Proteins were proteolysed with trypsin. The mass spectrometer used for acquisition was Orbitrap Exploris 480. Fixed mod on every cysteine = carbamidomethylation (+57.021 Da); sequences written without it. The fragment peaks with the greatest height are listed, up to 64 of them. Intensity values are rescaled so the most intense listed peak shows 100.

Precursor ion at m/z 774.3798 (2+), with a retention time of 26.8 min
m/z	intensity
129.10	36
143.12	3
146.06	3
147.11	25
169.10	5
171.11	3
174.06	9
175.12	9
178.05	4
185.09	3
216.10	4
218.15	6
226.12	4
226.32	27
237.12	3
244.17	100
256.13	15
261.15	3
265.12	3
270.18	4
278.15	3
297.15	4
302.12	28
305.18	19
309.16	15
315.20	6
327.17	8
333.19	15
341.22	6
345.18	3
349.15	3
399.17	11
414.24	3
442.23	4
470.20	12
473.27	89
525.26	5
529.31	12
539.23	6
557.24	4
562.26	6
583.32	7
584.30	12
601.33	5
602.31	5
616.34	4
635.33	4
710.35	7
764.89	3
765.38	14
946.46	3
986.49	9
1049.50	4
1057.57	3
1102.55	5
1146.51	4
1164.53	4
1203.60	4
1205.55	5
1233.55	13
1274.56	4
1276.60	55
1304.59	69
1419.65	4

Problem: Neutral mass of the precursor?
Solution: M = (m/z − 1.00728) × 2 = 1546.745 Da.

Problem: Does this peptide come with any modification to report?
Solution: No, nothing to report.

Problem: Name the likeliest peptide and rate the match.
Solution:
1. GASETGVRVECSAPK 99%

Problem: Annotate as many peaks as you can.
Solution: 244.17 (y2); 1304.59 (b13); 1276.60 (a13); 129.10 (y1-H2O); 147.11 (y1); 256.13 (int SAP); 765.38 (precursor-H2O 2+); 1233.55 (b12); 986.49 (b10); 710.35 (y13 2+); 315.20 (y3); 562.26 (y5); 1102.55 (y10); 1205.55 (a12); 602.31 (y11 2+); 1146.51 (b11); 1203.60 (y11); 216.10 (b3); 946.46 (y8)

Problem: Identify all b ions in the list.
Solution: b3, b10, b11, b12 and b13.

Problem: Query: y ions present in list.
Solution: y1, y2, y3, y5, y8, y10, y11 and y13.